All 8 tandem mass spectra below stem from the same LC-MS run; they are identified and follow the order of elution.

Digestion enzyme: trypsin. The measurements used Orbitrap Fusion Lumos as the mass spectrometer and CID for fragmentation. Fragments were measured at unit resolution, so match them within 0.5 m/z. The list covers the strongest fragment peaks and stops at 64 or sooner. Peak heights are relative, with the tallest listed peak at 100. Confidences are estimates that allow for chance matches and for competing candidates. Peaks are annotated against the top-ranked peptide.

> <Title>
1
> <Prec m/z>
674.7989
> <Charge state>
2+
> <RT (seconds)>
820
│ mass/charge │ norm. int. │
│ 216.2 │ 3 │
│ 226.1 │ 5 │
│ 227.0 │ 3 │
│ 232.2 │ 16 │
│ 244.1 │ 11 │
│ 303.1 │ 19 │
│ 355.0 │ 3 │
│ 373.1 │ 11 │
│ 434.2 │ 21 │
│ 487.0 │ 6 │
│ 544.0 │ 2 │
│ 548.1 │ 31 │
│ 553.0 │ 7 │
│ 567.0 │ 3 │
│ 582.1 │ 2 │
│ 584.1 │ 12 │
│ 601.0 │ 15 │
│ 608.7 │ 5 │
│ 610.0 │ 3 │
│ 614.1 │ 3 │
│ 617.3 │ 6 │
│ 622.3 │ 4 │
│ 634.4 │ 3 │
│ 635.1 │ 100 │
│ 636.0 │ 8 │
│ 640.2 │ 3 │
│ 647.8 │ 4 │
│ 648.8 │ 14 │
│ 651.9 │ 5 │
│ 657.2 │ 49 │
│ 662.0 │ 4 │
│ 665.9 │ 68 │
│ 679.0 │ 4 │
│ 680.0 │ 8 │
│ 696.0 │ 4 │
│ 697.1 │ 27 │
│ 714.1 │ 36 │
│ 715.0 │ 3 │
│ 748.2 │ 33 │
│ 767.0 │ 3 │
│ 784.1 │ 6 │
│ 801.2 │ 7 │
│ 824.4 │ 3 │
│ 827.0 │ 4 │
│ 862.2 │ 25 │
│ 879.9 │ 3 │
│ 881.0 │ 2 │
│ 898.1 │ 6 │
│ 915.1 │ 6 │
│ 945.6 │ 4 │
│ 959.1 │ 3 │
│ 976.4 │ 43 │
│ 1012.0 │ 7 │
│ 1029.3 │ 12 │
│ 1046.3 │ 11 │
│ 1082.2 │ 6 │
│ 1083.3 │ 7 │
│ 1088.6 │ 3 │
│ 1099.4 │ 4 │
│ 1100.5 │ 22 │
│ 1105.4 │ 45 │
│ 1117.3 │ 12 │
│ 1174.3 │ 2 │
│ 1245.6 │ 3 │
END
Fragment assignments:
y2 232.2
y3 303.1
y4 434.2
y5 548.1
y6 635.1
y7 748.2
y8 862.2
y9 976.4
y10 1105.4
b2 244.1
b3 373.1
b4 487.0
b5 601.0
b6 714.1
b7 801.2
b8 915.1
b9 1046.3
b10 1117.3
b11 1174.3
y6-H2O 617.3
b2-H2O 226.1
b3-H2O 355.0
b5-NH3 584.1
b6-NH3 697.1
b7-NH3 784.1
b9-NH3 1029.3
b10-H2O 1099.4
b10-NH3 1100.5
p-H2O^2 665.9
y6+i 636.0
b6+i 715.0
Putative peptide: NEENNLSNMAGR
Match confidence: 99%
Modifications: none
Theoretical neutral mass: 1347.5837 Da
Mass error: -0.4 ppm
Measured neutral mass: 1347.583 Da
Order taken from the database: N1-E2

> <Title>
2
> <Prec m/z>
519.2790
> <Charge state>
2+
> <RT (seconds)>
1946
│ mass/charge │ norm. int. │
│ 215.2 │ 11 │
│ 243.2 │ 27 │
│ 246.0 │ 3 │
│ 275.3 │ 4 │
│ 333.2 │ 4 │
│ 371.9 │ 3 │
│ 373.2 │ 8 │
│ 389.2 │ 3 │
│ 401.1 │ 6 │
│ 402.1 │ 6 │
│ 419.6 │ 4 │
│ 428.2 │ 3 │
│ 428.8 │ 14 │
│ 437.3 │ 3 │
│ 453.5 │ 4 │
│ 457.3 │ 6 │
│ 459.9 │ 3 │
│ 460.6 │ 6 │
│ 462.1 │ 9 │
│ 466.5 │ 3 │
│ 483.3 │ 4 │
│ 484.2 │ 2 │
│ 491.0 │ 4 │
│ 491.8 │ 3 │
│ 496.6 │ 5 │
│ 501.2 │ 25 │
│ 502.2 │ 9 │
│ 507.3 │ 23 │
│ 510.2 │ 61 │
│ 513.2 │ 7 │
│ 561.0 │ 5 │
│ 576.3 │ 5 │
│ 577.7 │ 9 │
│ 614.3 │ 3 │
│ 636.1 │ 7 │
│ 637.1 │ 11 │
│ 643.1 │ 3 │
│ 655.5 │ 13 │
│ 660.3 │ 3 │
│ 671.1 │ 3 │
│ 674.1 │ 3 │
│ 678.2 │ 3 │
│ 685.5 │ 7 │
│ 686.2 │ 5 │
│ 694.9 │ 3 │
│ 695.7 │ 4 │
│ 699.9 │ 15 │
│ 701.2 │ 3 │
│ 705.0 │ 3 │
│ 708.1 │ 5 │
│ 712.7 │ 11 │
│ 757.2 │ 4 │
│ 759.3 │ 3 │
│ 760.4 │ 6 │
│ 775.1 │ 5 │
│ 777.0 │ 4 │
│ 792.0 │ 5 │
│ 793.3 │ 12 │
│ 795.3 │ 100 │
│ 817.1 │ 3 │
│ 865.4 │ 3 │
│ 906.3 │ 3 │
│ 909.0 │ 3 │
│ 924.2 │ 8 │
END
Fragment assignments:
y2 246.0
y3 333.2
y4 462.1
y7 795.3
y8 924.2
b2 243.2
b5 576.3
y8-H2O 906.3
a2 215.2
p-H2O^2 510.2
Putative peptide: IESFVESVK
Match confidence: 99%
Modifications: none
Theoretical neutral mass: 1036.5441 Da
Mass error: -0.6 ppm
Measured neutral mass: 1036.543 Da
Order taken from the database: S3-V5, V8-K9

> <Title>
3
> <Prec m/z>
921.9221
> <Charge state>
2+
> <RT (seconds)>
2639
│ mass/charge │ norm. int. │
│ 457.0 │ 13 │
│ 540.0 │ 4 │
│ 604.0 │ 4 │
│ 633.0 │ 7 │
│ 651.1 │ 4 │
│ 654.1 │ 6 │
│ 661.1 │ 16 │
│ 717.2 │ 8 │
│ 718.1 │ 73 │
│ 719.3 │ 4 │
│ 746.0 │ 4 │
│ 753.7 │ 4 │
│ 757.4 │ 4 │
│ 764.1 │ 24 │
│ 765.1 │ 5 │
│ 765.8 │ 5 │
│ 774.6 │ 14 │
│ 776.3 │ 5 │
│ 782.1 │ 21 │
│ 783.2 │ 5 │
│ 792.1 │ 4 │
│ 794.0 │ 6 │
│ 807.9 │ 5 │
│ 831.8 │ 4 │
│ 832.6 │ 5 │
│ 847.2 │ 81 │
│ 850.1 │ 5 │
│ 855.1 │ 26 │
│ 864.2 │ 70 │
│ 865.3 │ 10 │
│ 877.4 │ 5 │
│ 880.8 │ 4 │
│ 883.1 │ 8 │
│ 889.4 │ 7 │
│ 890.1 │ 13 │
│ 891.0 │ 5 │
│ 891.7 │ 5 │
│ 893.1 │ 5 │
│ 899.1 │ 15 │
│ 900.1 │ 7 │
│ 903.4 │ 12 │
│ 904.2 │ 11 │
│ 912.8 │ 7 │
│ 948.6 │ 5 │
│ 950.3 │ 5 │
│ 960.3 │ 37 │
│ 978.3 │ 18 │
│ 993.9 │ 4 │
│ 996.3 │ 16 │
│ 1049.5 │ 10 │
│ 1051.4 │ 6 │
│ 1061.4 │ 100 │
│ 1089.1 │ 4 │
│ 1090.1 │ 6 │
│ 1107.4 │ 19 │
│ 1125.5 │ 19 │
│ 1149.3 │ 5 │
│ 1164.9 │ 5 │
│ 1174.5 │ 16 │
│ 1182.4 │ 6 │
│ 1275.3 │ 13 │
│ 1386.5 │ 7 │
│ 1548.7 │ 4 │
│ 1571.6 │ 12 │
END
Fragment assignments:
y4 457.0
y5 604.0
y6 661.1
y7 718.1
y8 847.2
y9 960.3
y10 1061.4
y11 1174.5
y12 1275.3
y15^2 774.6
b7 782.1
b8 883.1
b9 996.3
b10 1125.5
b11 1182.4
b15 1571.6
b16^2 864.2
b6-H2O 651.1
b7-H2O 764.1
b9-H2O 978.3
b10-H2O 1107.4
a5 540.0
p-H2O^2 912.8
y7+i 719.3
b7-H2O+i 765.1
b7+i 783.2
Putative peptide: YMSGETITLEGGM[Oxidation]GQRP
Match confidence: 99%
Modifications: oxidation on M13
Theoretical neutral mass: 1841.8288 Da
Mass error: +0.5 ppm
Measured neutral mass: 1841.830 Da
Order taken from the database: Y1-M2, S3-E5, G14-Q15

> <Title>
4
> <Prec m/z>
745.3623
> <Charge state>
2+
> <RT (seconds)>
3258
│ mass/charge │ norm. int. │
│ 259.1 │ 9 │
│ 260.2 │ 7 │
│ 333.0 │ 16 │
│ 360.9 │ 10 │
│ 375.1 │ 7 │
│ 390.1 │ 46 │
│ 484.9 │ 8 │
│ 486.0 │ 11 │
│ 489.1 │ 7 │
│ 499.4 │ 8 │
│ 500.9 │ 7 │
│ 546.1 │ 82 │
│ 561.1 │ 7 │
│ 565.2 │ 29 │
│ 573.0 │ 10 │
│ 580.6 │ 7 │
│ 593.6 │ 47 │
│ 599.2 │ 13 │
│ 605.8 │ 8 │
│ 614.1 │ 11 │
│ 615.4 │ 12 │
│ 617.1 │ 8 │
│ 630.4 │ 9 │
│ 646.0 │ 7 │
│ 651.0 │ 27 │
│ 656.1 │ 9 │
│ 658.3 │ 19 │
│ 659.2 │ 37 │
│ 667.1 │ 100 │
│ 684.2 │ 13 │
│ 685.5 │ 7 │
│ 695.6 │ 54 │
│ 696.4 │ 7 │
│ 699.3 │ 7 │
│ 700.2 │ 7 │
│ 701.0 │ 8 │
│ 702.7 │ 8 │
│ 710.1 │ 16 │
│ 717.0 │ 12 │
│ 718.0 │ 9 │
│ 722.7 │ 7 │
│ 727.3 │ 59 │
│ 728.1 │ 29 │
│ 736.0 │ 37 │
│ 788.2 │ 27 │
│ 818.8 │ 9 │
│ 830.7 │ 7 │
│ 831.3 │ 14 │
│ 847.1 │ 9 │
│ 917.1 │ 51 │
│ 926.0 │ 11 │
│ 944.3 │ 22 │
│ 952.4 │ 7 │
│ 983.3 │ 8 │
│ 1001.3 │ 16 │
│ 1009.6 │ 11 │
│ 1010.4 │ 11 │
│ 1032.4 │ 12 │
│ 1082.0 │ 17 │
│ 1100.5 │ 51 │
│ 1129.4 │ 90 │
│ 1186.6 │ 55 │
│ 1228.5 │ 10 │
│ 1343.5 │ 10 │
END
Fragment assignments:
y3 333.0
y4 390.1
y5 489.1
y6 546.1
y7 659.2
y8 788.2
y9 917.1
y10 1032.4
y11 1129.4
y11^2 565.2
y12 1186.6
y12^2 593.6
y13^2 667.1
y14^2 695.6
b4 360.9
b6 573.0
b8 831.3
b9 944.3
b10 1001.3
b11 1100.5
b13 1228.5
b14 1343.5
b7-H2O 684.2
b10-H2O 983.3
p-H2O^2 736.0
Putative peptide: VGFGPDEEIGVGADK
Match confidence: 99%
Modifications: none
Theoretical neutral mass: 1488.7096 Da
Mass error: +0.3 ppm
Measured neutral mass: 1488.710 Da
Order taken from the database: none

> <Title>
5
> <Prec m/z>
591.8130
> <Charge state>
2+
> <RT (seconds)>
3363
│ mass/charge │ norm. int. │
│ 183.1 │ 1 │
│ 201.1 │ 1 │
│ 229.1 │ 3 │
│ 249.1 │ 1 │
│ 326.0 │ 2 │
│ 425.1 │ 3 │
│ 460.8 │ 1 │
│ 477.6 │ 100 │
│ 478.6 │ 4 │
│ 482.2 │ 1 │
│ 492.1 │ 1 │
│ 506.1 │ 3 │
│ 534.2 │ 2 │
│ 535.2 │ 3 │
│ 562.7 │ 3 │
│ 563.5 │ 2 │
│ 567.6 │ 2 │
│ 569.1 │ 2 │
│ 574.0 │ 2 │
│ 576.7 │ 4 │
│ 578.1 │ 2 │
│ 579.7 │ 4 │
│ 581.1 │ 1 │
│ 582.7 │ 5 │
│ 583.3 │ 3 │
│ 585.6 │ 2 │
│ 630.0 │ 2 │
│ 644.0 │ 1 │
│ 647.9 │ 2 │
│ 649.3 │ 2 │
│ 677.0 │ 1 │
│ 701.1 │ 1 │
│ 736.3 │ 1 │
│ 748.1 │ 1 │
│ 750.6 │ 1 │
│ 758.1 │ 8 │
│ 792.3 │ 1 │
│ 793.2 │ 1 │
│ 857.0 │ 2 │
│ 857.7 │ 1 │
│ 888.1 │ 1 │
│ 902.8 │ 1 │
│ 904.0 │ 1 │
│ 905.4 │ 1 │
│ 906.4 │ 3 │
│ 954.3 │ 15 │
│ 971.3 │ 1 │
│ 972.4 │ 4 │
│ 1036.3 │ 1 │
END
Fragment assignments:
y7 758.1
y9 954.3
y9^2 477.6
b4 425.1
p-H2O^2 582.7
Putative peptide: IDPVGAC[Nethylmaleimide]VGVK
Match confidence: 99%
Modifications: N-ethylmaleimide on C7
Theoretical neutral mass: 1181.6114 Da
Mass error: +0.0 ppm
Measured neutral mass: 1181.611 Da
Order taken from the database: I1-D2, P3-V4, G5-K11

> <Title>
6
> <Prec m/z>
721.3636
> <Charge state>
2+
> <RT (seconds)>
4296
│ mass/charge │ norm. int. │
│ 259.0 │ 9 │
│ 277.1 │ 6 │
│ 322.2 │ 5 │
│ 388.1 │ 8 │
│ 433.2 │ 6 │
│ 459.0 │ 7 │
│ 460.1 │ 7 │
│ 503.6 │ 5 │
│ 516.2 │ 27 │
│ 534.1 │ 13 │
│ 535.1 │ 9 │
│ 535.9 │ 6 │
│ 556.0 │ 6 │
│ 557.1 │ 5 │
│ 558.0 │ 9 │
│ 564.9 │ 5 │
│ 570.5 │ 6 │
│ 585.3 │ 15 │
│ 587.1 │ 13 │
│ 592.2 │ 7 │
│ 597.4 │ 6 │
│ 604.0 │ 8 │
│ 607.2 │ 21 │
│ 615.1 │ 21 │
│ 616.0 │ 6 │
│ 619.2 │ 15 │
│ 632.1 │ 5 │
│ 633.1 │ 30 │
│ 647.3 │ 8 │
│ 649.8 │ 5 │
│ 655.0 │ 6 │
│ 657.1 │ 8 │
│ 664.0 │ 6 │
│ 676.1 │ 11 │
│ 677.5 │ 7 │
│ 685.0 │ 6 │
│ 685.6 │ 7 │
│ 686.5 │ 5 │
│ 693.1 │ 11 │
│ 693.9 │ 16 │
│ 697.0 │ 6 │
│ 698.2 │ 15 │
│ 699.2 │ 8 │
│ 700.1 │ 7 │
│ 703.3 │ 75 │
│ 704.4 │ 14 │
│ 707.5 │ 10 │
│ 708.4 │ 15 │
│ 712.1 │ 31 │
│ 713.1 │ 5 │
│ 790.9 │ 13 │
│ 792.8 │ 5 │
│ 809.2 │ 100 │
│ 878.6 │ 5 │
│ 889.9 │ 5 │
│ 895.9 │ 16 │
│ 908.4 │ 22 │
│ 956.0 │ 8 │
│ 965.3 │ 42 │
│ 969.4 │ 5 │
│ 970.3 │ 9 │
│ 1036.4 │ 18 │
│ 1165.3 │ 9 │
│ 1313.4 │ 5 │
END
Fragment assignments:
y4 460.1
y5 607.2
y6 708.4
y7 809.2
y8 908.4
y9 965.3
y10 1036.4
y11 1165.3
b5 534.1
b6 633.1
b2-H2O 259.0
b3-H2O 388.1
b4-H2O 459.0
b5-H2O 516.2
b6-H2O 615.1
p-H2O^2 712.1
b6-H2O+i 616.0
Putative peptide: EFEAGVTTFEIAK
Match confidence: 99%
Modifications: none
Theoretical neutral mass: 1440.7137 Da
Mass error: -0.7 ppm
Measured neutral mass: 1440.713 Da
Order taken from the database: E1-F2, E10-K13

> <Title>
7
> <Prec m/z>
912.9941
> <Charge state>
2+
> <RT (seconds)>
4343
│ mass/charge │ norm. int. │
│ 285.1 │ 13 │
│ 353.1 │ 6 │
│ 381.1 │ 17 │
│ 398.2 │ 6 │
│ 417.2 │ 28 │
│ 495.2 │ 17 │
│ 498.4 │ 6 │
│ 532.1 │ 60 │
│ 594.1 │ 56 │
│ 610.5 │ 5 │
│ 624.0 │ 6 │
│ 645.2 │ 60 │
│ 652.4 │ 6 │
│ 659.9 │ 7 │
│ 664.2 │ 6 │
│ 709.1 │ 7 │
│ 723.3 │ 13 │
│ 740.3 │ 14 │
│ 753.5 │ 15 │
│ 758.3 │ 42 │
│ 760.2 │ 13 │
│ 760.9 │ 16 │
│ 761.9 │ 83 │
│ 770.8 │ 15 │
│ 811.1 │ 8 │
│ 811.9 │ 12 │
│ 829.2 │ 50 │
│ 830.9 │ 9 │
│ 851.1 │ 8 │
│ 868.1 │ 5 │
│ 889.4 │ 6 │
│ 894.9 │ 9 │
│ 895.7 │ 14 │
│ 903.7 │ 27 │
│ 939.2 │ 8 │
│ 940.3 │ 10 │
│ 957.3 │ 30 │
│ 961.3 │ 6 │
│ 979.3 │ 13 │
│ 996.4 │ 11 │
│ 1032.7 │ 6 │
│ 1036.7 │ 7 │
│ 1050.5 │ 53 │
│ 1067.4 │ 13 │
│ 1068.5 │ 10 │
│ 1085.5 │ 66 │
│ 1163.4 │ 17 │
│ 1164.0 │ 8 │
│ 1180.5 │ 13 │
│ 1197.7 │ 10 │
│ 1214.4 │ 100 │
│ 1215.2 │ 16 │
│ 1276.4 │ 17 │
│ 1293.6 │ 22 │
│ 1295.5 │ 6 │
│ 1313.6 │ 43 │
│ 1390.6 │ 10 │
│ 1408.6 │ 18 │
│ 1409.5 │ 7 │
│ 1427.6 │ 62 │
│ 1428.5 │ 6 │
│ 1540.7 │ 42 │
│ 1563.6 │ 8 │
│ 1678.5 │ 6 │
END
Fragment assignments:
y4 417.2
y5 532.1
y6 645.2
y7 758.3
y8 829.2
y9 957.3
y10 1085.5
y11 1214.4
y12 1313.6
y13 1427.6
y14 1540.7
y14^2 770.8
b3 285.1
b4 398.2
b7 740.3
b8 868.1
b9 996.4
b10 1067.4
b11 1180.5
b12 1293.6
b13 1408.6
y9-H2O 939.2
y9-NH3 940.3
y12-H2O 1295.5
y14-H2O^2 761.9
b4-NH3 381.1
b5-NH3 495.2
b6-NH3 594.1
b7-NH3 723.3
b9-NH3 979.3
b10-NH3 1050.5
b11-NH3 1163.4
b12-NH3 1276.4
b13-H2O 1390.6
p-H2O^2 903.7
b10+i 1068.5
y11+i 1215.2
y13+i 1428.5
Putative peptide: QGVINVEQQALLDGNVK
Match confidence: 99%
Modifications: none
Theoretical neutral mass: 1823.9741 Da
Mass error: -0.3 ppm
Measured neutral mass: 1823.974 Da
Order taken from the database: Q1-V3, G14-K17

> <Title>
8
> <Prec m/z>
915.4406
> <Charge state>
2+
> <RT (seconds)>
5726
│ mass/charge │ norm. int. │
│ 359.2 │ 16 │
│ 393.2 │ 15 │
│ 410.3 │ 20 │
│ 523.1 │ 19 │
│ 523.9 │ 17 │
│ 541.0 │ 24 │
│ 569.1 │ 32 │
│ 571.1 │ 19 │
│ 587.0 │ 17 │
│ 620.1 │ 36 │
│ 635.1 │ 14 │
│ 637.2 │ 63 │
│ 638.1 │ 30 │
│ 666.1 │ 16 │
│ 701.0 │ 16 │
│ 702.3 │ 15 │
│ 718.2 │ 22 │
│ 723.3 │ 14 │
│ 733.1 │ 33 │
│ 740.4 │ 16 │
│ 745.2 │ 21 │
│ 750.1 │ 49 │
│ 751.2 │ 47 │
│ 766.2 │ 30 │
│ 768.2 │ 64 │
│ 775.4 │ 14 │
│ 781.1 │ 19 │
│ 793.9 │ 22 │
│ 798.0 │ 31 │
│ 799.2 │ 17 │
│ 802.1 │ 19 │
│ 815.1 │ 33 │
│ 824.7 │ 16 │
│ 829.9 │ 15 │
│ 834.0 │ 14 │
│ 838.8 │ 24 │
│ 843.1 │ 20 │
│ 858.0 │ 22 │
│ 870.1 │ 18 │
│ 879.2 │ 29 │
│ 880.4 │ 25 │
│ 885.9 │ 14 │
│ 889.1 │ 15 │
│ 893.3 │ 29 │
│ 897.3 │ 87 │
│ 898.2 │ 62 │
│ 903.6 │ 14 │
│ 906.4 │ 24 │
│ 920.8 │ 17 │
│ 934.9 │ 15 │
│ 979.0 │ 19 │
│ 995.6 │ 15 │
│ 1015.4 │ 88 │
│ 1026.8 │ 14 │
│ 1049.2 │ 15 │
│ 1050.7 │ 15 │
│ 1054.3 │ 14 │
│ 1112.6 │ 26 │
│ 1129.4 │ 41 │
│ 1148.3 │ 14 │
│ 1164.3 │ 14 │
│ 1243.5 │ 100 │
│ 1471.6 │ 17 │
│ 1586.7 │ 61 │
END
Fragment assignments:
y3 359.2
y5 571.1
y6 718.2
y9 1015.4
y10 1129.4
y11 1243.5
b5 587.0
b6 701.0
b7 815.1
b13 1471.6
b14 1586.7
b5-H2O 569.1
p-H2O^2 906.4
Putative peptide: SGC[Nethylmaleimide]TINNPAEFIVDPK
Match confidence: 99%
Modifications: N-ethylmaleimide on C3
Theoretical neutral mass: 1828.8666 Da
Mass error: +0.1 ppm
Protein: Filamin-B (Flnb, Q80X90)
Position in protein: 658-673
Measured neutral mass: 1828.867 Da
Order taken from the database: S1-I5, P8-E10, I12-V13, P15-K16